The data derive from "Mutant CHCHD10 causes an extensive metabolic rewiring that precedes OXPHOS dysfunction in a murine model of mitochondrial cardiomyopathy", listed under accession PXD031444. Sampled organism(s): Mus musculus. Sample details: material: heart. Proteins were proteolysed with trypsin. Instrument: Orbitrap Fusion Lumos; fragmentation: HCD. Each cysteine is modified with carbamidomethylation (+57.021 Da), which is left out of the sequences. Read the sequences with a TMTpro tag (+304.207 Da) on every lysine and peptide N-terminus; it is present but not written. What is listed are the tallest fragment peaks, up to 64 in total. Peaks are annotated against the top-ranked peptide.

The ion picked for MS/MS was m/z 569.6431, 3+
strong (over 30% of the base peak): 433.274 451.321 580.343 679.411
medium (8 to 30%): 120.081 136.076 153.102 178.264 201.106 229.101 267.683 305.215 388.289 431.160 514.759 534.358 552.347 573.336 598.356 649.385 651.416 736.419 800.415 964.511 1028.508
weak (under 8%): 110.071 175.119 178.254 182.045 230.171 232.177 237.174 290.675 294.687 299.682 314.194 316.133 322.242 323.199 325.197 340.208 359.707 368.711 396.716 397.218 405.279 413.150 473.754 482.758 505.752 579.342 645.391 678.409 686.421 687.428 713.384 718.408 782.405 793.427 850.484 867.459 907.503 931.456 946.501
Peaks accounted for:
* 120.081 = immonium F
* 201.106 = PM-28 internal
* 229.101 = PM internal
* 267.683 = y2-64^2+
* 299.682 = y2^2+
* 305.215 = tag ion
* 316.133 = PMS internal
* 405.279 = a1
* 431.160 = PMSD internal
* 433.274 = b1
* 451.321 = y1
* 482.758 = y6-64^2+
* 505.752 = y6-18^2+
* 514.759 = y6^2+
* 534.358 = y2-64
* 552.347 = a2
* 580.343 = b2
* 598.356 = y2
* 649.385 = y3-64
* 651.416 = a3
* 679.411 = b3
* 713.384 = y3
* 736.419 = y4-64
* 782.405 = y4-18
* 800.415 = y4
* 867.459 = y5-64
* 907.503 = b5
* 931.456 = y5
* 964.511 = y6-64
* 1028.508 = y6
Likeliest peptide: QFVPMSDM[Oxidation]K, 0.99
Chemical formula: C63[13C]14H125N13[15N]4O21S2; Matched intensity: 77%; Bonds covered: 8 of 8; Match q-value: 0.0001; Source protein: Titin (Ttn, A2ASS6); Protein positions: 33781-33789; Species: Mus musculus; Precursor neutral mass: 1705.907 Da